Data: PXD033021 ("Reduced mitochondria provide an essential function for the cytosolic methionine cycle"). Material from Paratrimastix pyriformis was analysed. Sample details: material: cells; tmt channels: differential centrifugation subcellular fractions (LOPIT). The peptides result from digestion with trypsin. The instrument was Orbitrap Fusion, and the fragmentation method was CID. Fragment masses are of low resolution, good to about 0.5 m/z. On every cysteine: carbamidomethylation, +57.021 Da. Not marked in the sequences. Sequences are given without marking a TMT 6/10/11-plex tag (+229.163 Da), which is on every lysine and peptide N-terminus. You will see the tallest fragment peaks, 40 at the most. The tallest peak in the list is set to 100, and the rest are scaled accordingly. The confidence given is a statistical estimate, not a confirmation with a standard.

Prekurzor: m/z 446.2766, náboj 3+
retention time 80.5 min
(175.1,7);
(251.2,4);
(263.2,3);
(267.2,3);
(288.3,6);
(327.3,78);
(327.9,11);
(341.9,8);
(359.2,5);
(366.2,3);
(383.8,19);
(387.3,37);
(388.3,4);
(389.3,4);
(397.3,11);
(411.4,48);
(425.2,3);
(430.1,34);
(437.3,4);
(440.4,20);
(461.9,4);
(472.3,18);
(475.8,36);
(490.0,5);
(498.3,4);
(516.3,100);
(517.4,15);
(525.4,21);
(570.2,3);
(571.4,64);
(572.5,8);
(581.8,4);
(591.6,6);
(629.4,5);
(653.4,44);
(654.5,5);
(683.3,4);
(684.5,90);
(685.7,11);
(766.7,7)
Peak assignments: 175.1: y1; 288.3: y2; 387.3: y3; 516.3: y4; 653.4: y5; 327.3: y5^2; 383.8: y6^2; 490.0: y8^2; 359.2: b1; 472.3: b2; 571.4: b3; 684.5: b4; 411.4: b5^2; 475.8: b6^2; 525.4: b7^2; 498.3: y4-H2O; 440.4: prec-H2O^3; 388.3: y3 M+1; 517.4: y4 M+1; 572.5: b3 M+1; 654.5: y5 M+1
Call: EIVLHEVIR - 99%
PTMs: only the fixed ones | Precursor mass error: +0.2 ppm | Bond coverage: 8 of 8 | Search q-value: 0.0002 | Protein: F-box domain-containing protein (PAPYR_3496, A0ABQ8UMQ5) | Neutral mass: 1335.808 Da | Order taken from the database: none